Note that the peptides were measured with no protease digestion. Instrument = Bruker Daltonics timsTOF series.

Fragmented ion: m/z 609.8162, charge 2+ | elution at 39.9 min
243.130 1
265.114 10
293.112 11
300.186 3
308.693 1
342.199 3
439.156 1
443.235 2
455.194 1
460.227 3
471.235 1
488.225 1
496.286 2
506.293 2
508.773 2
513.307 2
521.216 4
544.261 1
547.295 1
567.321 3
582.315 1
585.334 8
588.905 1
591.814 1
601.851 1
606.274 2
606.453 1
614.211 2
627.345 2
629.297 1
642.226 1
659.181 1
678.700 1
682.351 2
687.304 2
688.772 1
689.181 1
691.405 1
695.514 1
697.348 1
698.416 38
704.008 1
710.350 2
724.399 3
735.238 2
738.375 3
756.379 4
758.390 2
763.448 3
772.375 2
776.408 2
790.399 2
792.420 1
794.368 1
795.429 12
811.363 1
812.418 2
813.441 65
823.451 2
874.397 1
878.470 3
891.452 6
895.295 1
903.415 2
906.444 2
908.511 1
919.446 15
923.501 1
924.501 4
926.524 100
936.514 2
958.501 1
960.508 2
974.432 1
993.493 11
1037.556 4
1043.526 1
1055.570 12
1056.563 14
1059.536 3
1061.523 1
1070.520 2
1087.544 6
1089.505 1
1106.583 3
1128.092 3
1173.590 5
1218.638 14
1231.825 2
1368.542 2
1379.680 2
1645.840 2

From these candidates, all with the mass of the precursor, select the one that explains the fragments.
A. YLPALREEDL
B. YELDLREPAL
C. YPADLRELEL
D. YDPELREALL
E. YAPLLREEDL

The answer is YELDLREPAL, option B. b and y ions with a match: 3 for A, 13 for B, 4 for C, 5 for D and 3 for E.

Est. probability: 99%
Fragment annotation: int(EL) (243.130), a2 (265.114), b2 (293.112), y3 (300.186), b7++ (460.227), int(ELDL) (471.235), int(LREP) (496.286), b4 (521.216), b9++ (544.261), y5-H2O (567.321), y5 (585.334), y6 (698.416), b6 (790.399), y7-H2O (795.429), y7 (813.441), a7 (891.452), y8-H2O (908.511), b7 (919.446), y8 (926.524), y9-H2O (1037.556), y9 (1055.570), y9 M+1 (1056.563), a9 (1059.536), b9-NH3 (1070.520), b9 (1087.544), prec (1218.638)
Probably mixed in: LLDDAQRLLY, charge 2, m/z 610.33; its peaks: b3 (342.199), y6 (763.448), b7 (812.418), y7 (878.470), y8 (993.493), y9 (1106.583)